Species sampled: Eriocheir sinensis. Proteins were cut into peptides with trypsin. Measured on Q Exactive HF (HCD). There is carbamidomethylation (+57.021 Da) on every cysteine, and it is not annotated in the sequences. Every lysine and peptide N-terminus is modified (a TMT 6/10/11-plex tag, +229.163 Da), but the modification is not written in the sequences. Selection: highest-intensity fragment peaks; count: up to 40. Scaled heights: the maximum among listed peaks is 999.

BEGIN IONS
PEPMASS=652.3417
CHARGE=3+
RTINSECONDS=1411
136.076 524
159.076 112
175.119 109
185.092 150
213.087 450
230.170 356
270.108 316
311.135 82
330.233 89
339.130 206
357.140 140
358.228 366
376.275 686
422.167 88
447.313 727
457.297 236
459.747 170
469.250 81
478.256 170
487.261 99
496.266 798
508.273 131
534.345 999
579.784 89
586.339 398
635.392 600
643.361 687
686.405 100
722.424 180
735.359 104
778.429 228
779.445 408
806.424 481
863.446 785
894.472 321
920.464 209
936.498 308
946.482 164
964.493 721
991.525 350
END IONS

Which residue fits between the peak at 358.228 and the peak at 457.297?
The two peaks differ by 99.069; this matches valine (V), residue mass 99.068.

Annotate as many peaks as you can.
y1 +K at 376.275, y2 +A at 447.313, y3 +S at 534.345, y4 +T at 635.392, y5 +S at 722.424, y6 +G at 779.445, y7 +N(deam) at 894.472, y8 +P at 991.525, y8²⁺ at 496.266, b1 +Q at 358.228, b2 +V at 457.297, b3 +E at 586.339, b4 +G at 643.361, b5 +Y at 806.424, b6 +G at 863.446, b7 +T at 964.493, y8-H2O²⁺ at 487.261, b7-H2O at 946.482, a1 at 330.233, a5 at 778.429, a7 at 936.498, int GT at 159.076, int PN(deam)-CO at 185.092, int PN(deam) at 213.087, int PN(deam)G at 270.108, int PN(deam)GS at 357.140, imm(Y) at 136.076, intact tag at 230.170

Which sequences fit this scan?
QVEGYGTPN(deam)GSTSAK, high

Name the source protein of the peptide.
Peptidyl-prolyl cis-trans isomerase (F5ANJ0), residues 141 to 155.

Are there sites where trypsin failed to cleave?
It has none.

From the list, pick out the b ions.
b1, b2, b3, b4, b5, b6 and b7.